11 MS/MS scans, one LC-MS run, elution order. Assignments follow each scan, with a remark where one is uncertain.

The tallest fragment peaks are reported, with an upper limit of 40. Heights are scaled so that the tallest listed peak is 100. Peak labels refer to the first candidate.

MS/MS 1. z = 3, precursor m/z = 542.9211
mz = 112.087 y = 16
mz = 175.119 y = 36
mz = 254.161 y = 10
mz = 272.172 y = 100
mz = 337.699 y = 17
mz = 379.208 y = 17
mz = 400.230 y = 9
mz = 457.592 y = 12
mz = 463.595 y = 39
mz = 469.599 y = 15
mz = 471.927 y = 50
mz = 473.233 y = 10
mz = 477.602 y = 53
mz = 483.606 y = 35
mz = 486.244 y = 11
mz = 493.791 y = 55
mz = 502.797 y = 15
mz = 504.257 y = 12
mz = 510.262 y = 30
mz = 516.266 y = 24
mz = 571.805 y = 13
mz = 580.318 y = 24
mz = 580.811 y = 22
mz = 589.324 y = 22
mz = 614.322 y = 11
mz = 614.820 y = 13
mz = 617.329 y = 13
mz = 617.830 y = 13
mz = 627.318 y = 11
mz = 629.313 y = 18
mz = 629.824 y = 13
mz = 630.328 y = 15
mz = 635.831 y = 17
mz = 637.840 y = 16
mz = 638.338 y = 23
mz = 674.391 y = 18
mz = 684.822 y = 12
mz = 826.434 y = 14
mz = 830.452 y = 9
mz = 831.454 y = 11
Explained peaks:
112.087,immonium R-NH3
175.119,y1
254.161,y2-H2O
272.172,y2
337.699,b4-H3PO4(2+)
379.208,y6-H3PO4(2+)
504.257,y4-H3PO4
510.262,precursor-H3PO4(3+)
629.313,b8-H3PO4(2+)
674.391,b4-H3PO4
Candidate: [TMTpro]-SRGS[Phospho]PRYS[Phospho]PR [moderate] / [TMTpro]-S[Phospho]RGSPRYS[Phospho]PR [very weak]
Protein's organism: Homo sapiens | Observed mass: 1625.741 Da

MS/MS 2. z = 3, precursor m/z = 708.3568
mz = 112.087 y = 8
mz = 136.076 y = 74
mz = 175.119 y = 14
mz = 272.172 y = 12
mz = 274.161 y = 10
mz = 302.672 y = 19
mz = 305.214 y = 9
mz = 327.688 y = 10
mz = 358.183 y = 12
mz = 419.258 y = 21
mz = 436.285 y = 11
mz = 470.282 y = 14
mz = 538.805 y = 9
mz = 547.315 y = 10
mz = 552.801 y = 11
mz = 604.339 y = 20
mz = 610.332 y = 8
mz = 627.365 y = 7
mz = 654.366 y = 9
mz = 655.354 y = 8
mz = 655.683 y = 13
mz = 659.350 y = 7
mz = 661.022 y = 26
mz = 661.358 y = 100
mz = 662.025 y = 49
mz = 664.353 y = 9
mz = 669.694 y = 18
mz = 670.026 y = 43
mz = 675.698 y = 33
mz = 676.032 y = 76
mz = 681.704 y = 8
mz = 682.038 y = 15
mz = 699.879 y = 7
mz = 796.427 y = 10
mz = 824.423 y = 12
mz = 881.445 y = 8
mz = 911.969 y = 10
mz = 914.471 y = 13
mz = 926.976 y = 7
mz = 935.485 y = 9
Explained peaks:
112.087,immonium R-NH3
175.119,y1
272.172,y2
305.214,whole tag
327.688,y5(2+)
552.801,b8(2+)
654.366,y5
675.698,precursor-H3PO4(3+)
676.032,precursor-H3PO4(3+)+i
Candidate: [TMTpro]-RPAEATSSPTS[Phospho]PERPR [moderate] / [TMTpro]-RPAEATSSPT[Phospho]SPERPR [very weak] / [TMTpro]-RPAEATSS[Phospho]PTSPERPR [very weak]
Protein's organism: Homo sapiens | Observed mass: 2122.049 Da

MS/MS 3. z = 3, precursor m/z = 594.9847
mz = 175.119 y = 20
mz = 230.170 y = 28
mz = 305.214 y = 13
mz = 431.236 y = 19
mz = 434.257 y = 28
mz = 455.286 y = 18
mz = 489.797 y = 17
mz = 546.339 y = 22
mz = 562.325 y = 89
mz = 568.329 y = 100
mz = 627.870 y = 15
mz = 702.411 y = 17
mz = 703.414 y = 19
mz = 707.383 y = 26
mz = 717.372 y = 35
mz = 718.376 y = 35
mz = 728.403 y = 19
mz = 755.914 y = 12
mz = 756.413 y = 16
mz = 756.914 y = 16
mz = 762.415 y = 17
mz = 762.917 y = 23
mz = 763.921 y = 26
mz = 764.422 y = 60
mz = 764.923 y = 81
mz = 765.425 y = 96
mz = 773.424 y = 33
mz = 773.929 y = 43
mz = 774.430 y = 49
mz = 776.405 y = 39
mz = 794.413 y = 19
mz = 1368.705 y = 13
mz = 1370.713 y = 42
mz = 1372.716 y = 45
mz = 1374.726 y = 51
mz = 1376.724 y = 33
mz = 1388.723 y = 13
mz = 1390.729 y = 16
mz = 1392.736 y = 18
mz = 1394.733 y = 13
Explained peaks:
175.119,y1
305.214,whole tag
431.236,y4
455.286,b3(2+)
489.797,b4-H3PO4(2+)
546.339,b5-H3PO4(2+)
562.325,precursor-H3PO4(3+)
627.870,b6-H3PO4(2+)
707.383,y6
776.405,b8(2+)
Candidate: [TMTpro]-GK[TMTpro]DS[Phospho]LYAQGR [very strong]
Mods: a TMTpro tag on the N-terminus, a TMTpro tag on K2 and phosphorylation on S4 | Protein's organism: Homo sapiens | Observed mass: 1781.932 Da

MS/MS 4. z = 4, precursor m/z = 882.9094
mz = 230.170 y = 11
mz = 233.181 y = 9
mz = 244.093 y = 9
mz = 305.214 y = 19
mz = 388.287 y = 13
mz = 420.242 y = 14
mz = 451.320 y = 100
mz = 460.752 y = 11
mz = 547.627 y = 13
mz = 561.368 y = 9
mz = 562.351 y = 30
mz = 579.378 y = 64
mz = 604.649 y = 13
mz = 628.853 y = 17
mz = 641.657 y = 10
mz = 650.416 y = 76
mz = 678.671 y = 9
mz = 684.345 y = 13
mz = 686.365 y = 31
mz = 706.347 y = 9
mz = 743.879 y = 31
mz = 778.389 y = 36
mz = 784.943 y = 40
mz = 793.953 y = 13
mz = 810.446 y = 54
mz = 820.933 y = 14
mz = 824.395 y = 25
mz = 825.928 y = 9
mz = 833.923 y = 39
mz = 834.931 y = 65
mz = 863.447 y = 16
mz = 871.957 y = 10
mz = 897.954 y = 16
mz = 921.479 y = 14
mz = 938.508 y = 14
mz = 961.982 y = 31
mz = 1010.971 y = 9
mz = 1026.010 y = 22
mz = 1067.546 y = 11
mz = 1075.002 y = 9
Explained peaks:
244.093,internal NE
305.214,whole tag
420.242,b1
451.320,y1
561.368,y2-H2O
562.351,y2-NH3
579.378,y2
628.853,b6(2+)
650.416,y3
686.365,b7(2+)
743.879,b8(2+)
778.389,b9-H3PO4(2+)
810.446,y4
824.395,b5
834.931,b10-H3PO4(2+)
863.447,b11-H3PO4(2+)
921.479,y5-NH3
938.508,y5
1010.971,b13-H3PO4(2+)
1067.546,y6
1075.002,b14-H3PO4(2+)
Candidate: [TMTpro]-DTTSDK[TMTpro]DDS[Phospho]LGS[Phospho]QQTNEQC[Carbamidomethyl]AQK[TMTpro] [strong] / [TMTpro]-DTTSDK[TMTpro]DDS[Phospho]LGSQQT[Phospho]NEQC[Carbamidomethyl]AQK[TMTpro] [very weak]
Mods: a TMTpro tag on the N-terminus, a TMTpro tag on K6, phosphorylation on S9, phosphorylation on S12, carbamidomethylation on C19 and a TMTpro tag on K22 | Protein's organism: Homo sapiens | Observed mass: 3527.608 Da

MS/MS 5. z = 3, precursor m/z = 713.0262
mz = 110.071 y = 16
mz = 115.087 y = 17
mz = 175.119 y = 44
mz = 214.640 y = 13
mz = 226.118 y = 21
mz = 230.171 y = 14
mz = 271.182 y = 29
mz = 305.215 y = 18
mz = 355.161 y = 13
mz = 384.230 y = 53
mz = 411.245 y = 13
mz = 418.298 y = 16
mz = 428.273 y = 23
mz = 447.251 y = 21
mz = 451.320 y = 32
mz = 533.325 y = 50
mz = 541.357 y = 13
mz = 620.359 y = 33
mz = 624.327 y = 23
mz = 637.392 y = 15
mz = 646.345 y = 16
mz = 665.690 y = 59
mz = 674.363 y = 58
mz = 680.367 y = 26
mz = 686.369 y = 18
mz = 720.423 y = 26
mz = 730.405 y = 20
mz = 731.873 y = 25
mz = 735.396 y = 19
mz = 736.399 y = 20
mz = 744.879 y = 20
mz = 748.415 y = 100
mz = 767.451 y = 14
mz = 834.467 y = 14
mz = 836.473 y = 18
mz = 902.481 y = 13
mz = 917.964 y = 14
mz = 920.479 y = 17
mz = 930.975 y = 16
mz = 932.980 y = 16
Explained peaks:
175.119,y1
214.640,y3(2+)
226.118,internal QP
271.182,y4(2+)
305.215,whole tag
355.161,internal PQE
384.230,y6(2+)
411.245,y3-NH3
418.298,b1
428.273,y3
533.325,b2
541.357,y4
620.359,b3
646.345,y11-H3PO4(2+)
680.367,precursor-H3PO4(3+)
720.423,a4
730.405,b4-H2O
748.415,b4
767.451,y6
836.473,y7-H3PO4
Candidate: [TMTpro]-LDSQPQETS[Phospho]PELPRR [very strong]
Mods: a TMTpro tag on the N-terminus and phosphorylation on S9 | Protein's organism: Homo sapiens | Observed mass: 2136.057 Da

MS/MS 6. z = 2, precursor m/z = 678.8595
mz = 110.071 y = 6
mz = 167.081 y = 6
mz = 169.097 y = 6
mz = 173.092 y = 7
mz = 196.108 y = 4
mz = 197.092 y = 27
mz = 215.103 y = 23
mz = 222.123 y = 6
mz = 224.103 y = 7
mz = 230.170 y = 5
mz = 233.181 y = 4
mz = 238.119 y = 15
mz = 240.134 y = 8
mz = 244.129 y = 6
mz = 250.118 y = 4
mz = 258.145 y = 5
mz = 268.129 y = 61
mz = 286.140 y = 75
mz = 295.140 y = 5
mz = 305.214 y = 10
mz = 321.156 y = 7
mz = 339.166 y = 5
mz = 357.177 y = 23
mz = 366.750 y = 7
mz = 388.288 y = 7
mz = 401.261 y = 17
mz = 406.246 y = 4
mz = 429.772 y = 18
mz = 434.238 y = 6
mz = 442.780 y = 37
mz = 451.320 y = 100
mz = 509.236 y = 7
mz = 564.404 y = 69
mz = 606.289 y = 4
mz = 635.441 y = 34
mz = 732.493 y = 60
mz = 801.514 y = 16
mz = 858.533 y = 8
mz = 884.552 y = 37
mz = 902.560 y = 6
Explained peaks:
169.097,internal PA
173.092,internal TA
197.092,b2-H2O
215.103,b2
244.129,internal TAA
258.145,a3
268.129,b3-H2O
286.140,b3
305.214,whole tag
339.166,b4-H2O
357.177,b4
401.261,y5-H3PO4(2+)
451.320,y1
564.404,y2
635.441,y3
732.493,y4
801.514,y5-H3PO4
902.560,y6-H3PO4
Candidate: [Acetyl]-ATAATS[Phospho]PALK[TMTpro] [very strong]
Mods: acetylation on the N-terminus, phosphorylation on S6 and a TMTpro tag on K10 | Protein's organism: Homo sapiens | Observed mass: 1355.704 Da

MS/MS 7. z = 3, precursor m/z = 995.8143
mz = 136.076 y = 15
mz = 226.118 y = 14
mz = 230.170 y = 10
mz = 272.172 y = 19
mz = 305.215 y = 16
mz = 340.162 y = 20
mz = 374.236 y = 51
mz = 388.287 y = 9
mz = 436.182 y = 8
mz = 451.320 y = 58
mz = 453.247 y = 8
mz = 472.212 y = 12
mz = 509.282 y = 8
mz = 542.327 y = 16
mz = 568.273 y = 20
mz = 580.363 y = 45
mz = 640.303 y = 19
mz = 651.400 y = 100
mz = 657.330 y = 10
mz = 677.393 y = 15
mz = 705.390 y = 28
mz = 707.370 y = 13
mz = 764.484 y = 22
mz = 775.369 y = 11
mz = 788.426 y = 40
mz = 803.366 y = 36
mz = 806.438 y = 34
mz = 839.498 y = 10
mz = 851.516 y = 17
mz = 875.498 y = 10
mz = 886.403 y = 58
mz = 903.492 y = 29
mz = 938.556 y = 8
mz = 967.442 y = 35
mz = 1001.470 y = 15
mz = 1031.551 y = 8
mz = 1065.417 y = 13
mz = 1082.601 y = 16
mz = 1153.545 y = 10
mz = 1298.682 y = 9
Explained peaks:
136.076,immonium Y
226.118,internal PQ
305.215,whole tag
340.162,internal PQN
374.236,y4-NH3(2+)
451.320,y1
453.247,internal PQNL
472.212,b1
542.327,b3-H3PO4
568.273,internal PQNLD
580.363,y2
640.303,b3
651.400,y3
705.390,b4-H3PO4
764.484,y4
775.369,a4
803.366,b4
806.438,b5-H3PO4
851.516,y5
886.403,b5-H2O
903.492,b6-H3PO4
938.556,y6
1001.470,b6
1031.551,b7-H3PO4
1082.601,y8
1298.682,y10
Candidate: [TMTpro]-S[Phospho]PAYTPQNLDSESESGSSIAEK[TMTpro] [very strong]
Mods: a TMTpro tag on the N-terminus, phosphorylation on S1 and a TMTpro tag on K22 | Protein's organism: Homo sapiens | Observed mass: 2984.421 Da

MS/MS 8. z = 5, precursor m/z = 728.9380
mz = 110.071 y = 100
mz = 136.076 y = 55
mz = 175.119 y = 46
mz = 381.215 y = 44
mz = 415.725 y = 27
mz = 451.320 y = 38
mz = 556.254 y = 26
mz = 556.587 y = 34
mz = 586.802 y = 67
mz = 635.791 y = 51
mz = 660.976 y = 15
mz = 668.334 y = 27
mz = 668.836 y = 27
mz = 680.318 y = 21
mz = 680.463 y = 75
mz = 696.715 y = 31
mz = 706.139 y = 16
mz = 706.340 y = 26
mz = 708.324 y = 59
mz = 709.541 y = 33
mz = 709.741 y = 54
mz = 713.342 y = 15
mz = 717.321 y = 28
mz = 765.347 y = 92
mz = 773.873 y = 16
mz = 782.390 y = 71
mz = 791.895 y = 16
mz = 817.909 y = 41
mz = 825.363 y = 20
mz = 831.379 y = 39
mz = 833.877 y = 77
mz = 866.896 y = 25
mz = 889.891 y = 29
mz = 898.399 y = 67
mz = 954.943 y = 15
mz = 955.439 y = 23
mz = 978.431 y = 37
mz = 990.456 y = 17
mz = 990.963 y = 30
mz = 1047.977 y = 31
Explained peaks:
110.071,immonium H
136.076,immonium Y
175.119,y1
381.215,b4(2+)
415.725,b5-H3PO4(2+)
556.254,y15(3+)
556.587,y15(3+)+i
586.802,b8-H3PO4(2+)
635.791,b8(2+)
668.334,b9-H3PO4(2+)
668.836,b9-H3PO4(2+)+i
708.324,y13(2+)
717.321,b9(2+)
765.347,y14(2+)
782.390,b11-H3PO4(2+)
817.909,b12-H3PO4(2+)
825.363,y15-NH3(2+)
831.379,b11(2+)
833.877,y15(2+)
866.896,b12(2+)
889.891,y16-NH3(2+)
898.399,y16(2+)
954.943,y17(2+)
955.439,y17(2+)+i
978.431,y9
990.456,y18(2+)
990.963,y18(2+)+i
1047.977,y19(2+)
Candidate: [TMTpro]-GRQDS[Phospho]LNDYLDAIEHNGHSRPGTATC[Carbamidomethyl]SER [strong]
Mods: a TMTpro tag on the N-terminus, phosphorylation on S5 and carbamidomethylation on C26 | Protein's organism: Homo sapiens | Observed mass: 3639.654 Da

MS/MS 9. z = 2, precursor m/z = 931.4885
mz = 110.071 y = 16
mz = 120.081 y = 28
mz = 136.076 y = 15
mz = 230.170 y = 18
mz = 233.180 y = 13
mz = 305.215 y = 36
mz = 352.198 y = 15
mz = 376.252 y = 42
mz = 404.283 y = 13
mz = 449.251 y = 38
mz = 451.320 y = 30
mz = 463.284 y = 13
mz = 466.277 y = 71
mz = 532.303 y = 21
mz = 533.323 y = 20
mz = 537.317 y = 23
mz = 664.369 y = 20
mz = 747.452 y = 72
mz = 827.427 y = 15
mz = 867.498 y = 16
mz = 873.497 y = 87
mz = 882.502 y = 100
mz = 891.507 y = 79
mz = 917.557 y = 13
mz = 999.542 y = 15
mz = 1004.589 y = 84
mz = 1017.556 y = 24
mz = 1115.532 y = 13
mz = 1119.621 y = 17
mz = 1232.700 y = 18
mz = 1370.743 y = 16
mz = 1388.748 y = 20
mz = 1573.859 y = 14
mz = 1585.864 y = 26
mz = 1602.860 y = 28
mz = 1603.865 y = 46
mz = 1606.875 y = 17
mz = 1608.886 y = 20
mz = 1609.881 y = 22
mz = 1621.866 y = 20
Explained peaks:
305.215,whole tag
352.198,y3-NH3
376.252,b1
449.251,y4-NH3
463.284,b2
466.277,y4
532.303,b3-H3PO4
537.317,y5
747.452,y7
882.502,precursor-H3PO4(2+)
917.557,y9
1004.589,y10
1017.556,b8-H3PO4
1115.532,b8
1119.621,y11
1232.700,y12
1388.748,y14-H3PO4
Candidate: [TMTpro]-ASS[Phospho]LDSAVPIAPPPR [very strong]
Mods: a TMTpro tag on the N-terminus and phosphorylation on S3 | Protein's organism: Homo sapiens | Observed mass: 1860.962 Da

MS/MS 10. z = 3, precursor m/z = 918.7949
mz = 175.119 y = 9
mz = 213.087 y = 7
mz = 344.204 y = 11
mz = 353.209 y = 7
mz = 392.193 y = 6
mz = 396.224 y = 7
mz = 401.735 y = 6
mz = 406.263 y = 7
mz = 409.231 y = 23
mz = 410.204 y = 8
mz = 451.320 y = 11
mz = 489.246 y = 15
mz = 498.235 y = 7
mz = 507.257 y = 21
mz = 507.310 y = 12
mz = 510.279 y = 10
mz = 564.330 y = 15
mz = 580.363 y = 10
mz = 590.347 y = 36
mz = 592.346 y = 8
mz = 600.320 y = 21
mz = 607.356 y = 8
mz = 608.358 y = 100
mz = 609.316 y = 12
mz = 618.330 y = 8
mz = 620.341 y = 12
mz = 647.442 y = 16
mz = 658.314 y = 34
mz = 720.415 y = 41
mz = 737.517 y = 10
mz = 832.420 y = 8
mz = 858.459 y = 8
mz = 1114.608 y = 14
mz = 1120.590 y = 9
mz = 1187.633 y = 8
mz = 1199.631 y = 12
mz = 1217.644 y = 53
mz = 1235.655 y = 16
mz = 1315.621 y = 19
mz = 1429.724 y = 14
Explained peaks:
175.119,y1
213.087,internal PD
406.263,b1
409.231,y3
410.204,internal PPSQ
507.257,internal PPPSQ
507.310,b2
510.279,y4
580.363,a3
590.347,b3-H2O
608.358,b3
620.341,internal PPPSQI
658.314,y11(2+)
720.415,y6
1114.608,b8
1120.590,y10-H3PO4
1217.644,y11-H3PO4
1315.621,y11
1429.724,y13-H3PO4
Candidate: [TMTpro]-TTTPPPSQIPDPPFSS[Phospho]PITPHR [strong] / [TMTpro]-TTTPPPSQIPDPPFS[Phospho]SPITPHR [very weak]
Mods: a TMTpro tag on the N-terminus and phosphorylation on S16 | Protein's organism: Homo sapiens | Observed mass: 2753.363 Da

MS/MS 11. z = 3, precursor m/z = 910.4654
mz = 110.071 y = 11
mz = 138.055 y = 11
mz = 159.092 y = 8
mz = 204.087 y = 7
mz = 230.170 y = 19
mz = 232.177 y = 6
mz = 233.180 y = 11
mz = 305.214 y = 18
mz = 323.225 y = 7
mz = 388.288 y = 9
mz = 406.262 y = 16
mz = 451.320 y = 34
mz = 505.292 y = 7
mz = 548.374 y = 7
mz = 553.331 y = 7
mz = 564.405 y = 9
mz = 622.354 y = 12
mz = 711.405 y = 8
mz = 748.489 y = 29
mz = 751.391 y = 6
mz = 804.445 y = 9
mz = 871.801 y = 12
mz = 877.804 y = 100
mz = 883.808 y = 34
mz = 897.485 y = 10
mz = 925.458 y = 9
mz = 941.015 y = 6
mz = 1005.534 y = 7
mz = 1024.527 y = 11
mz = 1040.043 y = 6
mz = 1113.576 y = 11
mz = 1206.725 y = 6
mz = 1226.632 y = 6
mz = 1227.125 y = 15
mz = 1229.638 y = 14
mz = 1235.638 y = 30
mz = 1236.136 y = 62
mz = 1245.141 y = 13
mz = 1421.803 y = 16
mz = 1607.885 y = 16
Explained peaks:
159.092,immonium W
305.214,whole tag
406.262,b1
451.320,y1
553.331,b2
564.405,y2
622.354,b3-H3PO4
711.405,y10(2+)
748.489,y4
751.391,b4-H3PO4
804.445,y11(2+)
877.804,precursor-H3PO4(3+)
925.458,b6-H3PO4
941.015,y14(2+)
1005.534,y15(2+)
1024.527,b7-H3PO4
1040.043,y16-H3PO4(2+)
1113.576,y17-H3PO4(2+)
1421.803,y10
1607.885,y11
Candidate: [TMTpro]-TFS[Phospho]ESSVWSQQSSRPSLK[TMTpro] [very strong]
Mods: a TMTpro tag on the N-terminus, phosphorylation on S3 and a TMTpro tag on K18 | Protein's organism: Homo sapiens | Observed mass: 2728.374 Da

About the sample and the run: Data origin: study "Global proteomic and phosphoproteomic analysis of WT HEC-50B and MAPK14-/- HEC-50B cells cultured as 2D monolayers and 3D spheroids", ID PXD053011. Taxon: Homo sapiens. Recorded for this sample: strain: HEC-50B; material: cells; time: 12 days culture; extract: phosphopeptides (Fe-NTA enrichment); mixed conditions: wild type and MAPK14 knockout, 2D monolayer and 3D spheroid; fraction: 1. Enzyme: trypsin. Acquired on Orbitrap Exploris 480 with HCD.